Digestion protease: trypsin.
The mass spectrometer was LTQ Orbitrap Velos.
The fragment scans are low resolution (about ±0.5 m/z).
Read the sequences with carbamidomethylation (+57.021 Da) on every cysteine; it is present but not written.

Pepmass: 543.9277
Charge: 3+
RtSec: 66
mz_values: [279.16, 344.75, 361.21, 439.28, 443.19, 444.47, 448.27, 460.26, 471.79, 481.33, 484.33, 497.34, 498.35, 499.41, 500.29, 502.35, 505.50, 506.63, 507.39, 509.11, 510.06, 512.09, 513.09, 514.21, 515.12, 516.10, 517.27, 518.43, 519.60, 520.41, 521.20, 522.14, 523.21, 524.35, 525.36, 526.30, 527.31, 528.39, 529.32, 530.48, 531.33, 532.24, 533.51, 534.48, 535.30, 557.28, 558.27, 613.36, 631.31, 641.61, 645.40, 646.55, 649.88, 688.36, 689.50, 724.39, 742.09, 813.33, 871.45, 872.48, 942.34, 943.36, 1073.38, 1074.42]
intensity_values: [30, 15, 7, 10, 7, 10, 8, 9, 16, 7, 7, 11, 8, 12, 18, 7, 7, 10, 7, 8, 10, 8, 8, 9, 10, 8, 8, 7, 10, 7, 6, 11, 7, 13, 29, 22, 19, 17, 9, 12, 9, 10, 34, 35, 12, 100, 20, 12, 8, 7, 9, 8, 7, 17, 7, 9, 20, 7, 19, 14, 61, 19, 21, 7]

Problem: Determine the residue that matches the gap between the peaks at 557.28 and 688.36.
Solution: The match is methionine (M): gap 131.08, residue mass 131.04.

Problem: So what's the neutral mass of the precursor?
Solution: Neutral mass = 3 × (m/z − 1.00728) = 1628.761 Da.

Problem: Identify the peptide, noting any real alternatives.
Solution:
1. LGDDVLEAEMPVDAR	firm, 99%

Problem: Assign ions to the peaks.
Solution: 279.16 y5++ | 344.75 y6++ | 361.21 y3 | 443.19 y4-NH3 | 460.26 y4 | 471.79 b9++ | 500.29 b5 | 509.11 y9++ | 557.28 y5 | 558.27 y5 13C | 613.36 b6 | 688.36 y6 | 689.50 y6 13C | 813.33 b8 | 942.34 b9 | 943.36 b9 13C | 1073.38 b10 | 1074.42 b10 13C

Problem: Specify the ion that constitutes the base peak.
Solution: The ion observed at m/z 557.28 is y5. It represents the last 5 residues (PVDAR), charge 1+.